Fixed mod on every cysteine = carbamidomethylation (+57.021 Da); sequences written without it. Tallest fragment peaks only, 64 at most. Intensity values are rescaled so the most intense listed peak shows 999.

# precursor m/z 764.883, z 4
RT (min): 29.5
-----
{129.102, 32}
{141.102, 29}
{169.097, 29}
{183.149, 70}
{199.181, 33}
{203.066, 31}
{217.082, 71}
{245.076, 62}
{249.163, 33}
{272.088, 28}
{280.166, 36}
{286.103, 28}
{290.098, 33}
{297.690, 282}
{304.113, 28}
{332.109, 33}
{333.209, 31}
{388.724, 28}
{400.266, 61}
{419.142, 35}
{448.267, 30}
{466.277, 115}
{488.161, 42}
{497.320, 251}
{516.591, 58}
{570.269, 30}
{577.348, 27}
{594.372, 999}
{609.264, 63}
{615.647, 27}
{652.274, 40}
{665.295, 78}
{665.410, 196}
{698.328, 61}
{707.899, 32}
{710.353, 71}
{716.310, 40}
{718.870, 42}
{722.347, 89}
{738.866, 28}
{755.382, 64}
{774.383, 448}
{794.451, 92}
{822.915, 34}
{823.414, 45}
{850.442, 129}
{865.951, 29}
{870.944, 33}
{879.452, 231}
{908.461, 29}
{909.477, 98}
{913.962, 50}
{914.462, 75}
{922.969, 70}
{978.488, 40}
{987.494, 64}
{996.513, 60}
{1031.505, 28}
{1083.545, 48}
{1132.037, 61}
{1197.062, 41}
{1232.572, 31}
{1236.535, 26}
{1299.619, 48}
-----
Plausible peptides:
1. APTSHDLKPPNNFQPISESSDEAPPPRK [0.99]
Mods: none; Matched intensity: 85%; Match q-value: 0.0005; Observed mass: 3055.503 Da; Residues the ladder does not order: A1-P2, T3-D6, P9-F13, P26-K28
Fragment annotation: 400.266 (y3), 497.320 (y4), 249.163 (y4^2), 594.372 (y5), 297.690 (y5^2), 665.410 (y6), 333.209 (y6^2), 794.451 (y7), 909.477 (y8), 996.513 (y9), 1083.545 (y10), 1299.619 (y12), 755.382 (y14^2), 169.097 (b2), 609.264 (b6), 722.347 (b7), 850.442 (b8), 710.353 (b13^2), 774.383 (b14^2), 516.591 (b14^3), 822.915 (b15^2), 879.452 (b16^2), 922.969 (b17^2), 615.647 (b17^3), 987.494 (b18^2), 1132.037 (b21^2), 129.102 (y1-H2O), 577.348 (y5-NH3), 388.724 (y7-H2O^2), 870.944 (b16-NH3^2), 913.962 (b17-H2O^2), 914.462 (b17-NH3^2), 141.102 (a2), 203.066 (SD internal), 217.082 (SE internal), 245.076 (DE internal), 272.088 (SSD-H2O internal), 286.103 (SES-H2O internal), 290.098 (SSD internal), 304.113 (SES internal), 332.109 (SDE internal), 419.142 (ESSD internal), 448.267 (PPPR internal), 570.269 (PPNNF internal), 698.328 (PPNNFQ internal), 823.414 (b15^2 M+1)

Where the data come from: Peptides were generated by digestion with trypsin. The instrument used was Orbitrap Fusion.